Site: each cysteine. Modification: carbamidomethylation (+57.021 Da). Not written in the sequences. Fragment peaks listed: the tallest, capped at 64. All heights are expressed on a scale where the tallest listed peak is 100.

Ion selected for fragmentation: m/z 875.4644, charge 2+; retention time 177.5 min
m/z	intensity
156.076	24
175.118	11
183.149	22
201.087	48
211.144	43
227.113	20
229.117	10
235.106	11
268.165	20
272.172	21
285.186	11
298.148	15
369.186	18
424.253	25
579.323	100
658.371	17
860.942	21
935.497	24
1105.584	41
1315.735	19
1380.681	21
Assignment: AEFSPLGLGDALPIAAAH - secure
PTMs: none | Precursor mass error: +2.6 ppm | Share of listed intensity explained: 82% | Bonds covered: 9 of 17 | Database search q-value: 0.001 | Source protein: GTPase Der (der, Q9HXJ8) | Position in protein: 130-147 | Termini: one end was not made by the enzyme | Residues the ladder does not order: A1-E2, F3-S4, P5-L6, G7-L8, G9-L12, P13-I14
Interpreted peaks: y1 156.08; int. PL-CO 183.15; b2 201.09; int. PL 211.14; y2 227.11; int. FS 235.11; int. PLG 268.17; y3 298.15; y4 369.19; int. PIAAA 424.25; y6 579.32; y14++ 658.37; y10 935.50; y12 1105.58; y14 1315.74

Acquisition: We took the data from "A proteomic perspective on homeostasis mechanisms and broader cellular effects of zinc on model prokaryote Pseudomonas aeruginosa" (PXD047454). Taxon: Pseudomonas aeruginosa PAO1. Proteomic study of how zinc availability affects Pseudomonas aeruginosa, comparing cultures grown in M9 minimal medium with or without 14.2 µM added Zn2+. Strain MPAO1 and a cntM knockout unable to make the zinc-complexing metabolite pseudopaline were used, with biological triplicates analysed by both DDA and DIA. Sample conditions: material: cells; medium: M9 minimal medium; time: 16 h (mid-log phase). Digested with trypsin. MS/MS acquired on Q Exactive.